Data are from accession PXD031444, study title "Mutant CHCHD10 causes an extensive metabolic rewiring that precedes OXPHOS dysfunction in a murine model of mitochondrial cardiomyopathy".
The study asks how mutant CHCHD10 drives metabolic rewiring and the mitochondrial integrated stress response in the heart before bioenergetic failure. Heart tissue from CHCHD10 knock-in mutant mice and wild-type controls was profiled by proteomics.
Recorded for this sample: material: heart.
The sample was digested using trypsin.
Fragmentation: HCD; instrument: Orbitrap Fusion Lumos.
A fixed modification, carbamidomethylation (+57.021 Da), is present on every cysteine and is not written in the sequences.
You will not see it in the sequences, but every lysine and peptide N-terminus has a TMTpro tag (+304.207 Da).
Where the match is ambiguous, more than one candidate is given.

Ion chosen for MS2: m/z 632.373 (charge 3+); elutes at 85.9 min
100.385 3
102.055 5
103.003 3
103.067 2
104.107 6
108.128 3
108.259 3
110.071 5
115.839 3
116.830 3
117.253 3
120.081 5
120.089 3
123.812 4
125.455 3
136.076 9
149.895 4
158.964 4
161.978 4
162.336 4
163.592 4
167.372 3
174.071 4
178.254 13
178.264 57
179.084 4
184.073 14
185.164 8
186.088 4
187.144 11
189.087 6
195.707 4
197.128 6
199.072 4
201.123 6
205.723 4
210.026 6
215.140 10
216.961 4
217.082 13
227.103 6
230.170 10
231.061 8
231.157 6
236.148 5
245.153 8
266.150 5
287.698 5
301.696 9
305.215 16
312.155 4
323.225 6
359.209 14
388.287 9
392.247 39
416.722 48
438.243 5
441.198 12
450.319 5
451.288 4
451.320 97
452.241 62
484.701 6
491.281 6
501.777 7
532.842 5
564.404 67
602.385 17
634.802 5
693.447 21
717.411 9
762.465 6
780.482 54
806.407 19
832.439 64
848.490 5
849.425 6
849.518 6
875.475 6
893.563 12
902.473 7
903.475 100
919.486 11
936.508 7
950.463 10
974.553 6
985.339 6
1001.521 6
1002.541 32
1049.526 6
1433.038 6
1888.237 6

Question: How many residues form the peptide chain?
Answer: Peptide length = 12 residues.

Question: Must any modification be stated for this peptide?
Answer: No modifications to list.

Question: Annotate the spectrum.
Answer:
y1 +K	451.32
y2 +L	564.40
y3 +E	693.45
y4 +S	780.48
y5 +L	893.56
b1 +S	392.25
b3 +PL	602.39
b4 +D	717.41
b5 +D	832.44
b6 +A	903.48
b7 +V	1002.54
y4-H2O	762.47
a6	875.48
a7	974.55
internal SE-CO	189.09
internal SE-H2O	199.07
internal LS	201.12
internal SE	217.08
internal DD	231.06
internal PLDD	441.20
Imm-E	102.06
tag ion	305.22

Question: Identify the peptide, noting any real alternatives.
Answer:
#1 SPLDDAVLSELK (secure)